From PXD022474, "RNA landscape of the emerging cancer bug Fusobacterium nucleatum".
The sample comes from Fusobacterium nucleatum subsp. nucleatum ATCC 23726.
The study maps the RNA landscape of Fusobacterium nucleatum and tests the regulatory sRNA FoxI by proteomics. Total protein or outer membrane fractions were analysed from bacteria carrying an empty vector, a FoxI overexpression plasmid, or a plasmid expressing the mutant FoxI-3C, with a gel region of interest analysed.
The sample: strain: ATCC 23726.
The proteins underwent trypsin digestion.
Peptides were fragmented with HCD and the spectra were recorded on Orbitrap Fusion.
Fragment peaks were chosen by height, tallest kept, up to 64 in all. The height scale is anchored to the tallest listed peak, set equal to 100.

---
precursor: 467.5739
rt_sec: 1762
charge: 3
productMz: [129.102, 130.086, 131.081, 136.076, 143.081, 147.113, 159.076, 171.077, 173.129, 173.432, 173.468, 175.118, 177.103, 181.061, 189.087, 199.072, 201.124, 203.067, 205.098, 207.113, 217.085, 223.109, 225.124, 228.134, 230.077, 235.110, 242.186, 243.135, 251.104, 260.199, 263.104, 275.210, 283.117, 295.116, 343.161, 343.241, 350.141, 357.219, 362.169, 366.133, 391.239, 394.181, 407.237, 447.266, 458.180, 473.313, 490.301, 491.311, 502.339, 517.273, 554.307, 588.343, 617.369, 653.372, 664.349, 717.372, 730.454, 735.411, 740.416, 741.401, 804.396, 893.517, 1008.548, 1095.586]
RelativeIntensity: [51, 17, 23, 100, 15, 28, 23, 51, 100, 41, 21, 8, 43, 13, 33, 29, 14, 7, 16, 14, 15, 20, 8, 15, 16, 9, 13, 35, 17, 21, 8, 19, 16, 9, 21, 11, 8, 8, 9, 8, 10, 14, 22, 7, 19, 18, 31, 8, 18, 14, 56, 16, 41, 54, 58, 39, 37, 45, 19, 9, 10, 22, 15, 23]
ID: TGFSDYLDNLKK
Confidence in the match: near certain, 99%
Modifications: none
Molecular formula: C63H97N15O21
Calculated monoisotopic mass: 1399.6983 Da
Precursor mass error: +1.1 ppm
Backbone bonds with an ion: 9 of 11
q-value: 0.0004
Protein: [Citrate [pro-3S]-lyase] ligase (citC, D5R9X8)
Marked peaks: 147.113 (y1 +K), 275.210 (y2 +K), 502.339 (y4 +NL), 617.369 (y5 +D), 730.454 (y6 +L), 893.517 (y7 +Y), 447.266 (y7²⁺), 1008.548 (y8 +D), 1095.586 (y9 +S), 159.076 (b2 +TG), 129.102 (y1-H2O), 130.086 (y1-NH3), 357.219 (y6-NH3²⁺), 131.081 (a2), 350.141 (FSD internal), 366.133 (SDY internal), 136.076 (imm(Y))